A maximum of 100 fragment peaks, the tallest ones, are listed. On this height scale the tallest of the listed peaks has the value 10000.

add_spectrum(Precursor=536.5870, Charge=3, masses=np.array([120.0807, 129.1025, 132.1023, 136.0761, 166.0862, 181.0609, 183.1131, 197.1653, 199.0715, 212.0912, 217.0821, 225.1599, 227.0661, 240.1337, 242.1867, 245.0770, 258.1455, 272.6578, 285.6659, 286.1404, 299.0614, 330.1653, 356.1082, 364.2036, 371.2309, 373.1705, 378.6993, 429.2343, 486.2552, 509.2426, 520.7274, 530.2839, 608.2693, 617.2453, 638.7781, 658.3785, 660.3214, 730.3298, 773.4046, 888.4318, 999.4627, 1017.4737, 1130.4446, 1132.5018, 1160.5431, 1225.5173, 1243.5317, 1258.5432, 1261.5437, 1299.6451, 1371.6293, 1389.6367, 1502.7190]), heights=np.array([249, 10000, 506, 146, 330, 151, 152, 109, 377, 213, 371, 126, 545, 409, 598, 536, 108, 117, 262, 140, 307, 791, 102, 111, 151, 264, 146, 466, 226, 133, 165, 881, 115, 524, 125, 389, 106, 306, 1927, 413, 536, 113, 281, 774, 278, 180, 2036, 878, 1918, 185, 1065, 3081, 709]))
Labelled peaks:
129.10  y1-H2O
240.13  b2-H2O
258.15  b2
373.17  b3
509.24  b9(2+)
660.32  b6
888.43  b8
999.46  b9-H2O
1017.47  b9
First choice: EKDSLSDLEEWEK
Estimated probability: 90%
Chemical formula: C69H106N16O28 | Monoisotopic mass: 1606.7362 Da | Precursor error: +1.8 ppm | Matched intensity: 34% | Bonds covered: 5 of 12 | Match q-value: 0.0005 | Observed mass: 1606.739 Da | Order not shown by the fragments: E1-K2, S4-S6, D7-L8, E10-K13

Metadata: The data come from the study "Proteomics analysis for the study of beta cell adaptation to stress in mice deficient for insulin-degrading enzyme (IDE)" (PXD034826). Taxonomy: Mus musculus. Sample details: strain: NOD; material: pancreatic islets. Proteins were subjected to digestion with trypsin. The measurements were made on timsTOF. Fragment m/z values are singly charged equivalents where a charge could be assigned, and as recorded otherwise.